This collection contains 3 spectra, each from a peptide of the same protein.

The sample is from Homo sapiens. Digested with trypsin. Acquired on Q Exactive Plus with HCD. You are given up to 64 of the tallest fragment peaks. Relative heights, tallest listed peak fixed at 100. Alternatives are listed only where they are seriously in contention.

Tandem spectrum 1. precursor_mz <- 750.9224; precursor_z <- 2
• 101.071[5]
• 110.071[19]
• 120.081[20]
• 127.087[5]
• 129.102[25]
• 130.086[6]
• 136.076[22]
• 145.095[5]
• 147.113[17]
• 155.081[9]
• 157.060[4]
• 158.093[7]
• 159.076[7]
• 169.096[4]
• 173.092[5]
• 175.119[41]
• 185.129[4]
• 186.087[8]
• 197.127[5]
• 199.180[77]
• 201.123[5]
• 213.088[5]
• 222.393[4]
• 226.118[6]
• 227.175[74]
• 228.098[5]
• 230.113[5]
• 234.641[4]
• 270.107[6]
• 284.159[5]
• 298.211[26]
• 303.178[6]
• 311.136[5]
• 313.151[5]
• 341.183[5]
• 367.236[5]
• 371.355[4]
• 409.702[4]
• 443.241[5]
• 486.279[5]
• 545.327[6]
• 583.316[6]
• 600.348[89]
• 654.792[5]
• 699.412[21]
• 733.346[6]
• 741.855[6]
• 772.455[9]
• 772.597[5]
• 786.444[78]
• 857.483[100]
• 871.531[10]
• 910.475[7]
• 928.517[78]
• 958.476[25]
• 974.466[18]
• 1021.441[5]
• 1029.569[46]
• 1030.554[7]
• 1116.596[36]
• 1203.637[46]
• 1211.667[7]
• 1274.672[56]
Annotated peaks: y1 +R at 175.119; y5 at 600.348; y6 +V at 699.412; y7 +S at 786.444; y8 +A at 857.483; y9 +A at 928.517; y10 +T at 1029.569; y11 +S at 1116.596; y12 +S at 1203.637; y13 +A at 1274.672; b2 +LL at 227.175; b3 +A at 298.211; y1-NH3 at 158.093; y5-NH3 at 583.316; b4-H2O at 367.236; a2 at 199.180; internal TA-CO at 145.095; internal TA-H2O at 155.081; internal AS at 159.076; internal TA at 173.092; internal LA at 185.129; internal VP at 197.127; internal AAS at 230.113; internal SVP at 284.159; internal PNT at 313.151
Peptide call: LLASSTAASVPNTLR [99%]

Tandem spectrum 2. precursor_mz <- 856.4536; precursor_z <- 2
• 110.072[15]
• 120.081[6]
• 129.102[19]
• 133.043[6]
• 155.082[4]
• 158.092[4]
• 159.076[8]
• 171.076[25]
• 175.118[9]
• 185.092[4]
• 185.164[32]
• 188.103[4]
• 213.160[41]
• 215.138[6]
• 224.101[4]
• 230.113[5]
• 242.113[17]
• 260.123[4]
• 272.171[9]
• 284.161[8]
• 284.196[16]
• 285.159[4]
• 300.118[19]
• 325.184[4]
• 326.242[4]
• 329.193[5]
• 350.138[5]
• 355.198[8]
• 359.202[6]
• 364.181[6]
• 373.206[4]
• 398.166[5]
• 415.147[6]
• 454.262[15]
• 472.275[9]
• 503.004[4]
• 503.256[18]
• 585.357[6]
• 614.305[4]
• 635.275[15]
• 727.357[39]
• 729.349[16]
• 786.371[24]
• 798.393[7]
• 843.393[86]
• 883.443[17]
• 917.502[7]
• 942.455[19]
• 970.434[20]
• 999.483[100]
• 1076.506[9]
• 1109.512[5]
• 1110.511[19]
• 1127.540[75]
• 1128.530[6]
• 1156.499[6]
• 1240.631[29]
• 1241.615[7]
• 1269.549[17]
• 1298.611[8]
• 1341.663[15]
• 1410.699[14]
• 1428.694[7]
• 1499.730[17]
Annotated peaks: y1 +R at 175.118; y2 +P at 272.171; y3 +S at 359.202; y5 +GS at 503.256; y7 +PE at 729.349; y8 +G at 786.371; y9 +G at 843.393; y10 +V at 942.455; y11 +G at 999.483; y12 +Q at 1127.540; y13 +L at 1240.631; y14 +T at 1341.663; y15 +S at 1428.694; y16 +A at 1499.730; b2 +LV at 213.160; b3 +A at 284.196; b5 +ST at 472.275; b6 +L at 585.357; y1-NH3 at 158.092; y12-NH3 at 1110.511; y15-H2O at 1410.699; b5-H2O at 454.262; a2 at 185.164; internal GP at 155.082; internal AS at 159.076; internal SP at 185.092; internal TL at 215.138; internal AST-H2O at 242.113; internal AST at 260.123; internal ASTL at 373.206
Peptide call: LVASTLQGVGGPEGSSPR [99%]

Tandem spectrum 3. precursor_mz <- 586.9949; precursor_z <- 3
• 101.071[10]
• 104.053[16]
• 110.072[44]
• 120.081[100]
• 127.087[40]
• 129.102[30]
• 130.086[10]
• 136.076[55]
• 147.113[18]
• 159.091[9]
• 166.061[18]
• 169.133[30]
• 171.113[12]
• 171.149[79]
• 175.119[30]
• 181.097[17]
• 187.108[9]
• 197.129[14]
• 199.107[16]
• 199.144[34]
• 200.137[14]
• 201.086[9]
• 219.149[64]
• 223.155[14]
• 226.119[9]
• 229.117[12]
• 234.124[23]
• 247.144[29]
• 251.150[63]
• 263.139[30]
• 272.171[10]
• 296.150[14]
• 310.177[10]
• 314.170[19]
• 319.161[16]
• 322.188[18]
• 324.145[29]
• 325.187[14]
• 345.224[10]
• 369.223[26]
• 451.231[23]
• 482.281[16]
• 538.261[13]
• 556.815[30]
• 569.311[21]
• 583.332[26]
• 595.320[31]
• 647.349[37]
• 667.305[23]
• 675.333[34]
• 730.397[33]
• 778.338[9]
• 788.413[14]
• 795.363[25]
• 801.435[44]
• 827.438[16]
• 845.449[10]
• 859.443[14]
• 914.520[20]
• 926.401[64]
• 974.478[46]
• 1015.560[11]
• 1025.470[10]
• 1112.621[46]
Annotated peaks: y1 +R at 175.119; y3 +VA at 345.224; y4 +H at 482.281; y5 +T at 583.332; y6 +F at 730.397; y7 +A at 801.435; y8 +L at 914.520; y9 +T at 1015.560; y10 +P at 1112.621; y10++ at 556.815; b2 +LH at 251.150; b3 +A at 322.188; b4 +E at 451.231; b4++ at 226.119; b6 +PV at 647.349; b8 +PT at 845.449; b8-H2O at 827.438; a2 at 223.155; imm(H) at 110.072; imm(F) at 120.081
Peptide call: LHAEPVPTLAFTHVAR [99%]
Likely also present: FVMQEEFSR/2 at m/z 586.78, with b2 at 247.144; y4 at 538.261; y5 at 667.305; y6 at 795.363; y7 at 926.401; y8 at 1025.470

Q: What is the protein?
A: Sialoadhesin (SIGLEC1, Q9BZZ2).